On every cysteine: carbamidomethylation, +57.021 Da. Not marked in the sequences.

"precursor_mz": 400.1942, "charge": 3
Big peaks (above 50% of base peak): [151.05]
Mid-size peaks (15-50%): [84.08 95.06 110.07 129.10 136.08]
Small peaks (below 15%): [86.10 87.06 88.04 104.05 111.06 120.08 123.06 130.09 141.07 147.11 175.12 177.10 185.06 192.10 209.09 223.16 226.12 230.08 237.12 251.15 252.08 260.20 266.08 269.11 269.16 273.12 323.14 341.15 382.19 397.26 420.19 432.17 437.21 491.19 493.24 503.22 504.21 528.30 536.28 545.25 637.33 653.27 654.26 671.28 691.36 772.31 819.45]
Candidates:
  AGDNKYMHLK with a sodium ion in place of a proton (+21.982 Da) (unlocalised) | 90%
Protein match: Cystatin-A (CSTA, P01040); Residues: 59-68
What each peak is:
| m/z | ion |
|---|---|
| 147.11 | y1+ |
| 260.20 | y2+ |
| 397.26 | y3+ |
| 528.30 | y4+ |
| 691.36 | y5+ |
| 819.45 | y6+ |
| 266.08 | b3+ |
| 671.28 | b6+ |
| 129.10 | y1-H2O+ |
| 130.09 | y1-NH3+ |
| 111.06 | b2-H2O+ |
| 653.27 | b6-H2O+ |
| 382.19 | internal-MHL |
| 432.17 | internal-YMH |
| 545.25 | internal-YMHL |
| 84.08 | immonium K-NH3 |
| 86.10 | immonium L/I |
| 87.06 | immonium N |
| 104.05 | immonium M |
| 110.07 | immonium H |
| 136.08 | immonium Y |

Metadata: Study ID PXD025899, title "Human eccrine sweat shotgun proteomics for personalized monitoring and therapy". Taxon: Homo sapiens. Eccrine sweat from healthy adult volunteers, collected by a standardized pilocarpine iontophoresis method, was profiled by shotgun proteomics to build a deep reference sweat proteome. Individual samples were run in three series, each with a pooled sample analysed in narrow m/z ranges to build a library for match-between-runs. Inter-individual variability was related to sweat secretion parameters. Recorded for this sample: material: eccrine sweat; clinical group: healthy. Proteins were digested with trypsin. The mass spectrometer used for acquisition was Q Exactive Plus. Where isotope peaks gave a fragment's charge, it was converted to its singly charged m/z.